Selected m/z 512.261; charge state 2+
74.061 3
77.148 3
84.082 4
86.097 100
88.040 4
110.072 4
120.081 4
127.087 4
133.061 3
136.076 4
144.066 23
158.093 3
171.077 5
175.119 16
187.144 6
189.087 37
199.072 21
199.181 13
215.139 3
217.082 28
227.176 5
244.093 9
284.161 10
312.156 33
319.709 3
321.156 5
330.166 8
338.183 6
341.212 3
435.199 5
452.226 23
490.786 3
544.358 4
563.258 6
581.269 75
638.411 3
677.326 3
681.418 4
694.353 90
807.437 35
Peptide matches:
1. DTLLENYR [0.99]
Theoretical neutral mass: 1022.5033 Da | Bond coverage: 6 of 7 | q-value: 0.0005 | From protein: Type 2 DNA topoisomerase 6 subunit B (top6B, A0A2L1C7T4) | Species: Methanococcus maripaludis | Neutral mass: 1022.507 Da | Residues whose order the peaks leave open: D1-T2
Peak identities:
74.06 → imm(T)
86.10 → imm(L/I)
88.04 → a_1
136.08 → imm(Y)
158.09 → y_1-17
175.12 → y_1
187.14 → internal TL-28
189.09 → a_2
199.07 → b_2-18
199.18 → internal LL-28
215.14 → internal TL
217.08 → b_2
227.18 → internal LL
244.09 → internal EN
312.16 → b_3-18
321.16 → y_2-17
330.17 → b_3
338.18 → y_2
435.20 → y_3-17
452.23 → y_3
563.26 → y_4-18
581.27 → y_4
677.33 → y_5-17
694.35 → y_5
807.44 → y_6

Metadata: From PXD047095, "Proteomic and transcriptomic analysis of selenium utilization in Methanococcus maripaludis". Sample organism: Methanococcus maripaludis. Conditions of this sample: strain: JJ (DSM 2067); genome: CP026606; material: cells; medium: McSe medium. The sample was digested using trypsin. Note that the data were acquired on Q Exactive with HCD fragmentation.